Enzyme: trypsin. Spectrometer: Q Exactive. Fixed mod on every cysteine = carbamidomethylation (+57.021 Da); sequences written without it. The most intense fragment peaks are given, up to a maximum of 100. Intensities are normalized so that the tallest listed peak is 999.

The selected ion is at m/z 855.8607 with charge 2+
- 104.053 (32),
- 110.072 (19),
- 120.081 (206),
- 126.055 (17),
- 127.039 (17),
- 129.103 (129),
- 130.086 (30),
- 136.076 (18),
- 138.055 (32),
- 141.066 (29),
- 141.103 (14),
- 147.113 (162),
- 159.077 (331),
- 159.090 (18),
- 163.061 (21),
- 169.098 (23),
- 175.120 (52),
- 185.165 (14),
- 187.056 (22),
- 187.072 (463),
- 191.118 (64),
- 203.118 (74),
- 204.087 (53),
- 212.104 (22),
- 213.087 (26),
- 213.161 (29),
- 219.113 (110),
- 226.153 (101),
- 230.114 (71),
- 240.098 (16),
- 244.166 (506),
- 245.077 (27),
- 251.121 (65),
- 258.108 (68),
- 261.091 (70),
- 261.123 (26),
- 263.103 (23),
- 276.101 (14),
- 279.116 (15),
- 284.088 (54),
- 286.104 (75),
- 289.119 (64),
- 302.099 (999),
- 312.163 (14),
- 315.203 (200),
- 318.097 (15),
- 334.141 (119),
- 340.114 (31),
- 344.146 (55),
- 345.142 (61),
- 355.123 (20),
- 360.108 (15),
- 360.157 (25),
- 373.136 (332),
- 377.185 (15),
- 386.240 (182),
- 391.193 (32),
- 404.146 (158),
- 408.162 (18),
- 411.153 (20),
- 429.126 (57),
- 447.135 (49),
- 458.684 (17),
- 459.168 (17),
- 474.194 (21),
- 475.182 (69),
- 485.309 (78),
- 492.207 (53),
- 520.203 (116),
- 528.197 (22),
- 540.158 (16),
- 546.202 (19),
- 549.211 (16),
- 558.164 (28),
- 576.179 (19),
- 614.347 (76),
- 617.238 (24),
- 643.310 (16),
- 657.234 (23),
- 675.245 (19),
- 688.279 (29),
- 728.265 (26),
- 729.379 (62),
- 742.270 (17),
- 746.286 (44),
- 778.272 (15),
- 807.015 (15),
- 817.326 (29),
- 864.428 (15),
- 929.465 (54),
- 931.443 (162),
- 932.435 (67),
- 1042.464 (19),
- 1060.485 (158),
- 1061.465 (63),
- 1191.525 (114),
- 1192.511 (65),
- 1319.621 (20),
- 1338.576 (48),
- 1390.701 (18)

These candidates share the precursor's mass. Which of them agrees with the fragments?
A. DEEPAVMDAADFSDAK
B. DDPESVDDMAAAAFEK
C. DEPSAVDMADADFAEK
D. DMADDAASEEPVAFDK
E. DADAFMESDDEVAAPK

E; DADAFMESDDEVAAPK.

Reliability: 99%
Assigned peaks: {"104.053": "immonium M", "120.081": "immonium F", "129.103": "y1-H2O", "130.086": "y1-NH3", "141.103": "int. AP-CO", "147.113": "y1", "159.077": "a2", "169.098": "int. AP", "187.072": "b2", "191.118": "int. AF-CO", "219.113": "int. AF", "244.166": "y2", "245.077": "int. DE", "251.121": "int. FM-CO", "258.108": "int. ADA", "261.091": "int. ME", "279.116": "int. FM", "284.088": "b3-H2O", "302.099": "b3", "315.203": "y3", "334.141": "int. DAF", "344.146": "int. DEV", "345.142": "a4", "355.123": "b4-H2O", "373.136": "b4", "386.240": "y4", "408.162": "int. FME", "447.135": "int. ESDD", "485.309": "y5", "492.207": "a5", "520.203": "b5", "614.347": "y6", "729.379": "y7", "931.443": "y9", "1042.464": "y10-H2O", "1060.485": "y10", "1191.525": "y11"}